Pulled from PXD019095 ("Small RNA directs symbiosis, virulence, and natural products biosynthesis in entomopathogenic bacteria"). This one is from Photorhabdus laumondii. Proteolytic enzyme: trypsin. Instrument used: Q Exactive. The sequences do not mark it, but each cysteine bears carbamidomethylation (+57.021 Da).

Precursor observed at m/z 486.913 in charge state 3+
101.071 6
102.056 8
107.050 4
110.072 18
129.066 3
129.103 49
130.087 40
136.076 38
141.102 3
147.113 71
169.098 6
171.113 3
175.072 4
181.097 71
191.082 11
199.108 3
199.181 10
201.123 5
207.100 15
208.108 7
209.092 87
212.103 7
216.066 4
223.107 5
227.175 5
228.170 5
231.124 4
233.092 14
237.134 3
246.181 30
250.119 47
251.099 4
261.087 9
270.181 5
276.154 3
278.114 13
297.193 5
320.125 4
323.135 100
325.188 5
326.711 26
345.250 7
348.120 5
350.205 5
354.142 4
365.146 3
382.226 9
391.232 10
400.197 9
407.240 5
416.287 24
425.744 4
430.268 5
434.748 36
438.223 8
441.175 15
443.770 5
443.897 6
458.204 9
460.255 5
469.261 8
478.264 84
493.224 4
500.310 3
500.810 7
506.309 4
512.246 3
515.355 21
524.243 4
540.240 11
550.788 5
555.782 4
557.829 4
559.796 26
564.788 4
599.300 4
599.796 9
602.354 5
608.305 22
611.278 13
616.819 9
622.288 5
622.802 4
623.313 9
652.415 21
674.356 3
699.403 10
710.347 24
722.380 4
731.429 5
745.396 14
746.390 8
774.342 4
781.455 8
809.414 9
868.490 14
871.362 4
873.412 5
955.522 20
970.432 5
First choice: EPNYSSEHVAVVK
Confidence in the match: confident
Modifications: none
Calculated mass: 1457.7151 Da
Source protein: Phospho-2-dehydro-3-deoxyheptonate aldolase (aroG, A0A6L9JM44)
Taxon: Photorhabdus laumondii
Precursor neutral mass: 1457.717 Da
Stretches of unproven order: none
Peaks accounted for: 102.056 (a1); 110.072 (H immonium); 129.103 (y1-H2O); 130.087 (y1-NH3); 136.076 (Y immonium); 147.113 (y1); 171.113 (int(VA)); 175.072 (int(SS)); 199.108 (a2); 209.092 (b2-H2O); 212.103 (int(PN)); 223.107 (int(YS-CO)); 228.170 (y2-H2O); 233.092 (int(YS-H2O)); 237.134 (int(HV)); 246.181 (y2); 250.119 (int(NY-CO)); 251.099 (int(YS)); 270.181 (int(VAV)); 278.114 (int(NY)); 323.135 (b3-H2O); 326.711 (y6^2+); 345.250 (y3); 354.142 (int(SEH)); 365.146 (int(NYS)); 382.226 (y7-H2O^2+); 391.232 (y7^2+); 407.240 (int(HVAV)); 416.287 (y4); 425.744 (y8-H2O^2+); 434.748 (y8^2+); 441.175 (int(SSEH)); 443.897 (y12^3+); 469.261 (y9-H2O^2+); 478.264 (y9^2+); 515.355 (y5); 550.788 (y10-H2O^2+); 559.796 (y10^2+); 608.305 (y11-NH3^2+); 616.819 (y11^2+); 652.415 (y6); 781.455 (y7); 868.490 (y8); 955.522 (y9)